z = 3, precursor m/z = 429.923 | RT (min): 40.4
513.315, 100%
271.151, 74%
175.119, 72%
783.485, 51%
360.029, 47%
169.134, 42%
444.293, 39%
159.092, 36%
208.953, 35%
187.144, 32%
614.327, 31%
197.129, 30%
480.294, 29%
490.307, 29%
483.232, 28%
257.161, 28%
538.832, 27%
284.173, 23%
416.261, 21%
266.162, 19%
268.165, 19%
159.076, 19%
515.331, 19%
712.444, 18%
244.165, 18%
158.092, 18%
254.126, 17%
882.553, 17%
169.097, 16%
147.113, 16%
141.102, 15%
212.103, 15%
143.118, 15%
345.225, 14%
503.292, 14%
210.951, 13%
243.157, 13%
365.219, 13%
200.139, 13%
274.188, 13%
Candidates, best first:
* GGPPPVAAKPALGR, 99%
Modifications: none
Formula: C58H98N18O15
Bond coverage: 9 of 13
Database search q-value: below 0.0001
Taxon: Equus caballus
Peaks accounted for: 175.12 y1; 345.23 y3; 416.26 y4; 513.32 y5; 257.16 y5(2+); 712.44 y7; 783.49 y8; 882.55 y9; 490.31 y10(2+); 538.83 y11(2+); 212.10 b3; 158.09 y1-NH3; 268.17 internal-PVA; 365.22 internal-PPVA

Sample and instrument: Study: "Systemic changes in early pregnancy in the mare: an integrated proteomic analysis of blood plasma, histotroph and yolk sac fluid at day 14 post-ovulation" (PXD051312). In terms of species, the sample is from Equus caballus. The enzyme used for digestion was trypsin. Which fragmentation method? HCD.